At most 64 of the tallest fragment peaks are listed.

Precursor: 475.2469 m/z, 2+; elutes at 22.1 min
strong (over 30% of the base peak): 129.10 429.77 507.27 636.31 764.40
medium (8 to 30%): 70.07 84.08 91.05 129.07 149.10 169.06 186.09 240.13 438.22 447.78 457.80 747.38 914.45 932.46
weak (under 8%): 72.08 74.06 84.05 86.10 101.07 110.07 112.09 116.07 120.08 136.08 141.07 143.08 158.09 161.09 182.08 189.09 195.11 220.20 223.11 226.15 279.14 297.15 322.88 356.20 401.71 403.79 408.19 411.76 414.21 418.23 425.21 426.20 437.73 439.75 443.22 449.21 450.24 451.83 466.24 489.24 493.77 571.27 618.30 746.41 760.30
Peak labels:
  764.40 y7
  636.31 y6
  507.27 y5
  84.08 imm. K-NH3
  186.09 b2
  747.38 y7-NH3
  169.06 b2-NH3
  438.22 y8-NH3^2+
  129.07 internal GA
  437.73 y8-H2O^2+
  618.30 y6-H2O
  84.05 imm. E-H2O
  297.15 b3-NH3
  450.24 y4
  443.22 b4
  120.08 imm. F
  466.24 precursor-H2O^2+
  425.21 b4-H2O
  158.09 a2
  112.09 imm. R-NH3
  223.11 y2
  101.07 imm. Q
First choice: GQKEGARGF
Estimated confidence: 0.99
Modifications: none; Chemical formula: C40H64N14O13; Precursor error: +1.6 ppm; Matched intensity: 57%; From protein: Insulin-degrading enzyme (IDE, P14735); Protein's organism: Homo sapiens; Order not fixed by the main ion series: G1-Q2, A6-R7, G8-F9

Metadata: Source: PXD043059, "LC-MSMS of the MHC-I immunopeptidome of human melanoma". The sample comes from Homo sapiens. Experimental condition: extract: MHC class I immunoprecipitated peptides. Keep in mind that nobody digested this sample with a protease before measuring it. MS instrument: orbitrap.